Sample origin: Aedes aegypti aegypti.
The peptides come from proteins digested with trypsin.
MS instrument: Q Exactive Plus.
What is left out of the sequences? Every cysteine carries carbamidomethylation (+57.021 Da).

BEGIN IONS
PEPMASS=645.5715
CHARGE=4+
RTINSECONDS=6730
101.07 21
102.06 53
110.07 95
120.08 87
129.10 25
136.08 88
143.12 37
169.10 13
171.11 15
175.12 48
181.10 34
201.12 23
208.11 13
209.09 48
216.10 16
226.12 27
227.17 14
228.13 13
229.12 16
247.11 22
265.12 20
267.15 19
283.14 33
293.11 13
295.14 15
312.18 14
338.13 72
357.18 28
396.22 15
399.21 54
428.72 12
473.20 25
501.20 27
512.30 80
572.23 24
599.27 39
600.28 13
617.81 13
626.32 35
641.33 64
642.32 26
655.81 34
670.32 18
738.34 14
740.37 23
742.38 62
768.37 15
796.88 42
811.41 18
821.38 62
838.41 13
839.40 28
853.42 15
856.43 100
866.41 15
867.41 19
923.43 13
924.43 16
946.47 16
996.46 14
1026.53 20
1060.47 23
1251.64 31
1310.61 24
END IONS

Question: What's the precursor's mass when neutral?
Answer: 2578.257 Da = 4 × (m/z − 1.00728).

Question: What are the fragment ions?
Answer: 175.12 y1+; 312.18 y2+; 399.21 y3+; 512.30 y4+; 641.33 y5+; 742.38 y6+; 856.43 y7+; 428.72 y7++; 1026.53 y9+; 1251.64 y11+; 626.32 y11++; 946.47 y16++; 226.12 b2+; 838.41 y7-H2O+; 839.40 y7-NH3+; 617.81 y11-NH3++; 208.11 b2-H2O+; 209.09 b2-NH3+; 338.13 b3-NH3+; 501.20 b4-NH3+; 572.23 b5-NH3+; 670.32 b6-H2O+; 1060.47 b9-H2O+; 599.27 b10-H2O++; 1310.61 b11-H2O+; 655.81 b11-H2O++; 768.37 b13-H2O++; 796.88 b14-H2O++; 853.42 b15-H2O++; 101.07 a1+; 143.12 int AV-CO; 171.11 int AV; 201.12 int LS; 216.10 int NT; 228.13 int IN; 265.12 int EY-CO; 283.14 int PQG; 293.11 int EY; 396.22 int LPQG; 102.06 imm E; 110.07 imm H; 120.08 imm F; 136.08 imm Y

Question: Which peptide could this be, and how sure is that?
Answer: QPEYAVFNEHLPQGINTELSHR, 0.99